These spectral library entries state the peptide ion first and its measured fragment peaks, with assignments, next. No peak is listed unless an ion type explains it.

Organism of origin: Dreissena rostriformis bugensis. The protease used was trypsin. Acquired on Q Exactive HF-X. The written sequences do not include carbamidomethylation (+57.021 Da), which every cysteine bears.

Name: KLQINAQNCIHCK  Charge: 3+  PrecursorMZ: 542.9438
```text
* [101.07 0.12] Q immonium
* [110.07 0.34] H immonium
* [129.10 1.00] y1-18
* [130.09 0.10] y1-17
* [133.04 0.08] C(cam) immonium
* [147.11 0.17] y1
* [242.19 0.06] b2
* [307.14 0.21] y2
* [370.24 0.08] b3
* [444.20 0.23] y3
* [483.33 0.08] b4
* [557.29 0.09] y4
* [717.32 0.10] y5
* [831.36 0.14] y6
```
P(correct): 99%

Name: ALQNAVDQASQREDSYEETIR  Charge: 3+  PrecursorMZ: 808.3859
```text
* [101.07 0.29] Q immonium
* [157.13 0.55] a2
* [175.12 0.18] y1
* [185.13 0.23] b2
* [186.09 0.04] int(NA)
* [242.15 0.09] int(LQ)
* [243.11 0.14] int(QN)
* [313.19 0.12] b3
* [314.15 0.09] int(QNA)
* [389.25 0.10] y3
* [410.20 0.07] b4-17
* [427.23 0.06] b4
* [481.24 0.09] b5-17
* [498.27 0.15] b5
* [518.29 0.12] y4
* [647.33 0.05] y5
* [649.30 0.05] y10^2
* [713.33 0.05] y11^2
* [756.85 0.23] y12^2
* [792.37 0.26] y13^2
* [847.39 0.08] y14-18^2
* [847.88 0.26] y14-17^2
* [856.40 0.73] y14^2
* [897.43 0.30] y7
* [904.90 0.05] y15-18^2
* [905.40 0.09] y15-17^2
* [913.91 0.88] y15^2
* [954.94 0.06] y16-17^2
* [963.45 0.90] y16^2
* [989.95 0.04] y17-18^2
* [998.96 0.51] y17^2
* [1012.46 0.07] y8
* [1046.98 0.04] y18-18^2
* [1047.47 0.22] y18-17^2
* [1055.98 1.00] y18^2
* [1111.51 0.38] y19-17^2
* [1120.02 0.25] y19^2
* [1141.49 0.06] y9
```
P(correct): 99%